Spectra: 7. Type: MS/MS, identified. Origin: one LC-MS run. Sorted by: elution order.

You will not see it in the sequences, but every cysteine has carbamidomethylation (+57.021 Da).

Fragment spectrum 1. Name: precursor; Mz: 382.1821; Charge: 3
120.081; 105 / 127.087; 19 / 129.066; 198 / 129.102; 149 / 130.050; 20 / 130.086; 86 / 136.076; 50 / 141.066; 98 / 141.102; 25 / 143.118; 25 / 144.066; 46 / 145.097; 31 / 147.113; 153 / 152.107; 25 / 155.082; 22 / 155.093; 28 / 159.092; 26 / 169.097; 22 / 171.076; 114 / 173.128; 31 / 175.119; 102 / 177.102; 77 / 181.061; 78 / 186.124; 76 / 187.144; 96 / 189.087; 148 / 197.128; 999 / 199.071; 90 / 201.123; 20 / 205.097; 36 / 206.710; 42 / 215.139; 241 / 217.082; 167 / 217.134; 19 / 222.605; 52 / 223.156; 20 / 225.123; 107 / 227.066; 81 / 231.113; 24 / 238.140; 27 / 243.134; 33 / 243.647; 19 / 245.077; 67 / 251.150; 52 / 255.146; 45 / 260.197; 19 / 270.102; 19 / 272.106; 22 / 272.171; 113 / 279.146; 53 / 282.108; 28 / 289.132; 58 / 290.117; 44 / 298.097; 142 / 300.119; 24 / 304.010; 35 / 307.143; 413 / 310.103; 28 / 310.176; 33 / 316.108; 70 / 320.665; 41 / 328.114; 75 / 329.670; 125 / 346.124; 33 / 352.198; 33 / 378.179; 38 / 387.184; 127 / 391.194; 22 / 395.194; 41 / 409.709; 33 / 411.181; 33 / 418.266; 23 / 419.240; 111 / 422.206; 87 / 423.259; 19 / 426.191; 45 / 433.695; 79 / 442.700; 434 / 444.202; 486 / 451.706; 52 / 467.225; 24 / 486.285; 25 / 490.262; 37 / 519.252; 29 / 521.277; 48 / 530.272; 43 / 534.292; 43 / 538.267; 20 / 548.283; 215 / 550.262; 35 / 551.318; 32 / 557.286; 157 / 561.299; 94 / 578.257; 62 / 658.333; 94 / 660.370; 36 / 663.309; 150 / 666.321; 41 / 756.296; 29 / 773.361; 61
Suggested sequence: ELEDTLHCK, 0.99
Calculated mass: 1143.5230 Da | Error: +1.3 ppm | Share of listed intensity explained: 39% | Protein: NACHT, LRR and PYD domains-containing protein 13 (NLRP13, Q86W25)
Annotated peaks:
129.102 y1-H2O+
130.086 y1-NH3+
147.113 y1+
215.139 a2+
222.605 y3++
225.123 b2-H2O+
243.134 b2+
279.146 y4++
289.132 y2-H2O+
290.117 y2-NH3+
307.143 y2+
320.665 y5-H2O++
328.114 internal-EDT-H2O
329.670 y5++
346.124 internal-EDT
352.198 internal-TLH
378.179 y6-H2O++
387.184 y6++
411.181 internal-LHC
426.191 y3-H2O+
442.700 y7-H2O++
444.202 y3+
451.706 y7++
467.225 internal-DTLH
557.286 y4+
658.333 y5+
773.361 y6+

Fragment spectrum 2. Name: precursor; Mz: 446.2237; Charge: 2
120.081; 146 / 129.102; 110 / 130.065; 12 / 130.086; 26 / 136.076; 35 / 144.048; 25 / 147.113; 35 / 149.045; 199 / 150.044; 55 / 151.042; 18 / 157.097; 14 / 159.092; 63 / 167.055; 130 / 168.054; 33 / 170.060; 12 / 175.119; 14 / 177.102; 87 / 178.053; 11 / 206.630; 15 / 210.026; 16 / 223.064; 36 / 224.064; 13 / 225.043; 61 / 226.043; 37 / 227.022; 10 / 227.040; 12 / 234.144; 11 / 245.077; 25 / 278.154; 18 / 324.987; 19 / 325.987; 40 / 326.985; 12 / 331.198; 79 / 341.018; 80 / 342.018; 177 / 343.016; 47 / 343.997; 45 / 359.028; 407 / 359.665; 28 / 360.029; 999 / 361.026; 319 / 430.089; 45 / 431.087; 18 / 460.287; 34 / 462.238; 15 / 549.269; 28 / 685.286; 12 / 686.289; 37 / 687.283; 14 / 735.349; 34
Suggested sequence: GVWSMPSK, 0.90
Calculated mass: 890.4320 Da | Error: +0.9 ppm | Share of listed intensity explained: 12% | Protein: Palmitoyl-protein thioesterase ABHD10, mitochondrial (ABHD10, Q9NUJ1)
Annotated peaks:
129.102 a2+
130.086 y1-NH3+
147.113 y1+
157.097 b2+
159.092 imm. W
234.144 y2+
331.198 y3+
359.665 y6-NH3++
462.238 y4+
549.269 y5+
735.349 y6+

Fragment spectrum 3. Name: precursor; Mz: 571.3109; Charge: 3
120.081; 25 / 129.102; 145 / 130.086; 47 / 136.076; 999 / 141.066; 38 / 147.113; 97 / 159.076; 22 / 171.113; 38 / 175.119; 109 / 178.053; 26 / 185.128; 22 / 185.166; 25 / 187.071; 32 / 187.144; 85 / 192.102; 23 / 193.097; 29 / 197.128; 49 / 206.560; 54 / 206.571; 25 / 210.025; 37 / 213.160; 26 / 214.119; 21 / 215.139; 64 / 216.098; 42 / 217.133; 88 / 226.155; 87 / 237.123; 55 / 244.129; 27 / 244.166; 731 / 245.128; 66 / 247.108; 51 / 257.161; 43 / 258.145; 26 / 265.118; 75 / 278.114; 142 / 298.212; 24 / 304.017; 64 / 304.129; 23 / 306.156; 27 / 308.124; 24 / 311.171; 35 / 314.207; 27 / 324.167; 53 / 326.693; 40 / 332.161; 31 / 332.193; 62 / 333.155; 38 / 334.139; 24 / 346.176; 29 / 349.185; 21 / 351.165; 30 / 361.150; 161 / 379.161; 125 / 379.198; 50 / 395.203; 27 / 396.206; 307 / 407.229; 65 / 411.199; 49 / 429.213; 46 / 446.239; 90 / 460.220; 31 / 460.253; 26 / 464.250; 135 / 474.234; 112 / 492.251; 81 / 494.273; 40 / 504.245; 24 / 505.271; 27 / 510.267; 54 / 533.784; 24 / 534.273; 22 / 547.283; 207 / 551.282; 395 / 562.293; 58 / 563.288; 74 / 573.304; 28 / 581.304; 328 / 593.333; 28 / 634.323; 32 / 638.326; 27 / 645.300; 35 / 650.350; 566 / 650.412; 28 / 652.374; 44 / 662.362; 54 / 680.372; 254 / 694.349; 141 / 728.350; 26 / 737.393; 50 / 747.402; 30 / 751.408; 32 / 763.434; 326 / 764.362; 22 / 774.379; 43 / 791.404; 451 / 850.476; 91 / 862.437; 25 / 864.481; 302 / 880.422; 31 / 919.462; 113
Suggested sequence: SVHSVAVIGAPFSQGQK, 0.99
Calculated mass: 1710.9053 Da | Error: +3.2 ppm | Share of listed intensity explained: 32% | Protein: Arginase-2, mitochondrial (ARG2, P78540)
Annotated peaks:
120.081 imm. F
129.102 y1-H2O+
130.086 y1-NH3+
147.113 y1+
257.161 y2-H2O+
258.145 y2-NH3+
306.156 b3-H2O+
324.167 b3+
332.161 internal-PFS
332.193 y3+
395.203 internal-HSVA
396.206 y7++
411.199 b4+
460.220 internal-PFSQ
460.253 y4+
492.251 b5-H2O+
510.267 b5+
547.283 y5+
563.288 b6-H2O+
581.304 b6+
645.300 internal-PFSQGQ
652.374 a7+
662.362 b7-H2O+
680.372 b7+
694.349 y6+
774.379 y7-NH3+
791.404 y7+
850.476 b9+
862.437 y8+
919.462 y9+
Looks chimeric with: GGYTLVSGYPK (2+), giving y2+ 244.166, b3+ 278.114, b4+ 379.161, y3+ 407.229, y4+ 464.250, y5+ 551.282, y6+ 650.350, y7+ 763.434, y8+ 864.481

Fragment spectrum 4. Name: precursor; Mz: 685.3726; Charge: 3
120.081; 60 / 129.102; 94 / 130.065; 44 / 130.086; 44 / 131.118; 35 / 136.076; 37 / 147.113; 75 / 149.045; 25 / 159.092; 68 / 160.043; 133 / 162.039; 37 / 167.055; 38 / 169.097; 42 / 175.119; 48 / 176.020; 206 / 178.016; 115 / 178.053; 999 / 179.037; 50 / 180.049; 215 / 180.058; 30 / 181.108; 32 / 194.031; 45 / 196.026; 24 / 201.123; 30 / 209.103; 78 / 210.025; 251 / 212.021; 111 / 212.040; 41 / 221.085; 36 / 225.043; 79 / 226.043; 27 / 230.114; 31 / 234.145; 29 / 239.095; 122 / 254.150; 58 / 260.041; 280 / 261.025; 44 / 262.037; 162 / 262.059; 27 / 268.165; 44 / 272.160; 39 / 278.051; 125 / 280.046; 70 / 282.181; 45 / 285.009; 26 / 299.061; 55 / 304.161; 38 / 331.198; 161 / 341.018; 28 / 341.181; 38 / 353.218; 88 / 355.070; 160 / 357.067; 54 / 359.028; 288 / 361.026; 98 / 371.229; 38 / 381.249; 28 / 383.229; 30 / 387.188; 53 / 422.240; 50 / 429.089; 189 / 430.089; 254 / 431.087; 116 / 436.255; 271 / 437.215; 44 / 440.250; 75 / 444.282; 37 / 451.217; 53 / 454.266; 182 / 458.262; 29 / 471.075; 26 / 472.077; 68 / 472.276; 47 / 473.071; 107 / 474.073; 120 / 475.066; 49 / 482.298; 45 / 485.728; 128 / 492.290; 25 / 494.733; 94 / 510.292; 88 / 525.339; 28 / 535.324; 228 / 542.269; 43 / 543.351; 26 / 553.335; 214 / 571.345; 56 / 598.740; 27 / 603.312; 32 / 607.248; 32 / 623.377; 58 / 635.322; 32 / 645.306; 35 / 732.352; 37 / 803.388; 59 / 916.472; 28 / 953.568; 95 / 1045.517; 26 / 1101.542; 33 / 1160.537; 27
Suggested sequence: HALDAHQQSIPAVLEIPSK, 0.90
Calculated mass: 2053.0956 Da | Error: +0.2 ppm | Share of listed intensity explained: 13% | Protein: V-type proton ATPase subunit F (ATP6V1F, Q16864)
Annotated peaks:
129.102 y1-H2O+
130.086 y1-NH3+
147.113 y1+
181.108 a2+
209.103 b2+
234.145 y2+
331.198 y3+
387.188 b7++
437.215 b4+
444.282 y4+
451.217 b8++
485.728 b9-H2O++
494.733 b9++
542.269 b10-H2O++
635.322 b12++
645.306 b6+
953.568 y9+
1101.542 b10+

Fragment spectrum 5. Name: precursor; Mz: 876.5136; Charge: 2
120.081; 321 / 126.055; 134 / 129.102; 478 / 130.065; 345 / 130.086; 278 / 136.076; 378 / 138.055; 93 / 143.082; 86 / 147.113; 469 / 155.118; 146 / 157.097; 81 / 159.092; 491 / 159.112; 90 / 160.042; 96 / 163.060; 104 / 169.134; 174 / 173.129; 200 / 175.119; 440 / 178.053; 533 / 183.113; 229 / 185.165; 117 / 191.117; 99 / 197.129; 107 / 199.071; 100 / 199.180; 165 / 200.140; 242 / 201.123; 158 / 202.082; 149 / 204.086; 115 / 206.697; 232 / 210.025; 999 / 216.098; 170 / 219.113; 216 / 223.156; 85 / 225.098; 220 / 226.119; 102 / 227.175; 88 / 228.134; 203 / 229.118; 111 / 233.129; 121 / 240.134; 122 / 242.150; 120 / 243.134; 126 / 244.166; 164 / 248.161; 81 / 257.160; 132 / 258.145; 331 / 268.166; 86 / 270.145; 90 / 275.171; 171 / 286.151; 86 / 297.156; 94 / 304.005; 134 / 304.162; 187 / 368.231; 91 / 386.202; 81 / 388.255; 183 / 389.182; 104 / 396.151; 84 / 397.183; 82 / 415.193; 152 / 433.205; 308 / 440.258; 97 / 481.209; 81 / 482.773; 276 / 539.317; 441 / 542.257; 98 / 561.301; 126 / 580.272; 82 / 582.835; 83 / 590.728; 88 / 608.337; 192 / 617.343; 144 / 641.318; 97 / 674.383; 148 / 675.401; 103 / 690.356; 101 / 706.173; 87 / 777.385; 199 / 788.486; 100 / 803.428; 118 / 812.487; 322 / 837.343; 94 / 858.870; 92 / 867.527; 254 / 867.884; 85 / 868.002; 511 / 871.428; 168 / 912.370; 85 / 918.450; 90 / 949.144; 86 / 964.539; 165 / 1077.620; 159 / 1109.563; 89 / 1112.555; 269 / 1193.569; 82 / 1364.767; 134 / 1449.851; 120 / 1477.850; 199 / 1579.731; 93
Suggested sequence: QRQPMPIILSSLLQK, 0.99
Calculated mass: 1751.0128 Da | Error: -0.1 ppm | Share of listed intensity explained: 28% | Protein: NACHT, LRR and PYD domains-containing protein 9 (NLRP9, Q7RTR0)
Annotated peaks:
129.102 y1-H2O+
130.086 y1-NH3+
147.113 y1+
257.160 y2-H2O+
258.145 y2-NH3+
275.171 y2+
388.255 y3+
482.773 b8++
539.317 b9++
582.835 b10++
617.343 b11-H2O++
641.318 b5+
674.383 b12-NH3++
675.401 y6+
788.486 y7+
812.487 y14++
868.002 parent-NH3++
964.539 b8+
1077.620 b9+
1364.767 b12+
1449.851 y13-H2O+
1477.850 b13+

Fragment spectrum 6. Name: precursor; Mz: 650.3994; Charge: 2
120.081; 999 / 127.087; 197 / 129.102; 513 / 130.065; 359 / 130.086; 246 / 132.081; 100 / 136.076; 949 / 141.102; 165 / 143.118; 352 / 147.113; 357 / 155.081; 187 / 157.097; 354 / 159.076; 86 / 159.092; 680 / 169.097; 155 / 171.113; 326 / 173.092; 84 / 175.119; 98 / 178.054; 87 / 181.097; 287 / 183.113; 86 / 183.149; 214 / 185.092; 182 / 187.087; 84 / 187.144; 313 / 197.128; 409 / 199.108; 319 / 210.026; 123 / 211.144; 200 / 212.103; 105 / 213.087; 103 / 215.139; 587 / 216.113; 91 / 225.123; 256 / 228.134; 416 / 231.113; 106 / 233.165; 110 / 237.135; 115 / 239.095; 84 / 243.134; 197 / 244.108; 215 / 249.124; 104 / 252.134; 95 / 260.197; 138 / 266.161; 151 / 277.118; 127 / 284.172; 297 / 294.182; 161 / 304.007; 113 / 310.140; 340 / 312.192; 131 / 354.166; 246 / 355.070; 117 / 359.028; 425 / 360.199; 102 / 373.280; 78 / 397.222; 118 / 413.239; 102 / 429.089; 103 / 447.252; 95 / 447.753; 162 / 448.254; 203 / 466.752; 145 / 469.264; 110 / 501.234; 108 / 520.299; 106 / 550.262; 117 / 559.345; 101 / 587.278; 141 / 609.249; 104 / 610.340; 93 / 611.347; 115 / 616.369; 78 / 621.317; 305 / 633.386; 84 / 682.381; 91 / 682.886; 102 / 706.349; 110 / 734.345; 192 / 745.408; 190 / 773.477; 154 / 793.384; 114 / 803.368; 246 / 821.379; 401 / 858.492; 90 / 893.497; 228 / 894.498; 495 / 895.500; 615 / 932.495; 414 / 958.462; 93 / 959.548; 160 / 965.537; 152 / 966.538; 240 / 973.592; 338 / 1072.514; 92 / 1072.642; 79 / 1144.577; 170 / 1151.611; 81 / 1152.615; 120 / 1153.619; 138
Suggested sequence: GVAVSLTLGEIIK, 0.90
Calculated mass: 1298.7810 Da | Error: +2.5 ppm | Share of listed intensity explained: 13% | Protein: Importin subunit alpha-8 (KPNA7, A9QM74)
Annotated peaks:
129.102 a2+
130.086 y1-NH3+
147.113 y1+
157.097 b2+
228.134 b3+
260.197 y2+
373.280 y3+
559.345 y5+
773.477 y7+
973.592 y9+

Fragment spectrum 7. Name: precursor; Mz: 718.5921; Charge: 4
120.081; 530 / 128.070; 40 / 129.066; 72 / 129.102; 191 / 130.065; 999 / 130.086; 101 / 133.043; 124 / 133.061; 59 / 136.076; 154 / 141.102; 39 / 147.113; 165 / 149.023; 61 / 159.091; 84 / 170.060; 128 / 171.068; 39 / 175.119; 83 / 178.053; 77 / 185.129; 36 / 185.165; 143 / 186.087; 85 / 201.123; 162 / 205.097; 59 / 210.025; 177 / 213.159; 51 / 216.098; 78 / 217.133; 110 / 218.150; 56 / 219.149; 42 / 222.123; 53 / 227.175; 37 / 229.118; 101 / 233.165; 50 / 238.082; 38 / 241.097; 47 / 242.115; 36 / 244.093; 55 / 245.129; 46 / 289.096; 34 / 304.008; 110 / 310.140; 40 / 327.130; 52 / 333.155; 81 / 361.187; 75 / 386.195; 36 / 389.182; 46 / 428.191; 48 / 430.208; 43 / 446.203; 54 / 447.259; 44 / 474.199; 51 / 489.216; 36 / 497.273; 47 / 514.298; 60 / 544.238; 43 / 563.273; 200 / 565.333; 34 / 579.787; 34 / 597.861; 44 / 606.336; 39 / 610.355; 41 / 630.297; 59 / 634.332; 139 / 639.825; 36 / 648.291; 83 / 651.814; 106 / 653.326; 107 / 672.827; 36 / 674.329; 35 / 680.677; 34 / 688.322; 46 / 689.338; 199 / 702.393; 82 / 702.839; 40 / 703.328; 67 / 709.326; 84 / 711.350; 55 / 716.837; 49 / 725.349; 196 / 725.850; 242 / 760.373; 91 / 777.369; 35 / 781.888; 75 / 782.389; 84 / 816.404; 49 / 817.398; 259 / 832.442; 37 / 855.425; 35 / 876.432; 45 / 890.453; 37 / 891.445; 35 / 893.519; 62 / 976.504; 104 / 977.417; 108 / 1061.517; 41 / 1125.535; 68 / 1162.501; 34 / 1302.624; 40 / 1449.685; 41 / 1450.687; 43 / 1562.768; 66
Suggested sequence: SGPFGQVFRPDNFIFGQCGAGNNWAK, 0.99
Calculated mass: 2870.3347 Da | Error: +1.6 ppm | Share of listed intensity explained: 44% | Protein: Tubulin beta-8 chain (TUBB8, Q3ZCM7)
Annotated peaks:
120.081 imm. F
129.102 y1-H2O+
130.086 y1-NH3+
133.043 imm. C(cam)
147.113 y1+
159.091 imm. W
186.087 internal-GAG
201.123 y2-NH3+
218.150 y2+
242.115 b3+
289.096 internal-CGA
327.130 internal-PDN
333.155 internal-FGQ
361.187 a4+
389.182 b4+
428.191 b5-H2O+
430.208 internal-PFGQ
446.203 b5+
474.199 internal-PDNF
489.216 y9++
651.814 b12++
689.338 y6+
703.328 y13-NH3++
716.837 b13-NH3++
725.349 b13++
725.850 b13++ isotope
760.373 y7+
781.888 b14++
782.389 b14++ isotope
817.398 y8+
855.425 b15++
976.504 b9+
977.417 y9+
1162.501 y11+
1302.624 b12+
1449.685 b13+
1450.687 b13+ isotope
1562.768 b14+

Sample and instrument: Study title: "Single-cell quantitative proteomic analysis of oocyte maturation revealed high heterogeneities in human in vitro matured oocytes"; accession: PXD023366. This sample is of Homo sapiens origin. Experimental condition: material: oocyte (single cell); time: metaphase II; treatment: in vitro maturation. The protein sample was treated with trypsin for digestion. Peptides were fragmented with HCD and the spectra were recorded on Q Exactive HF.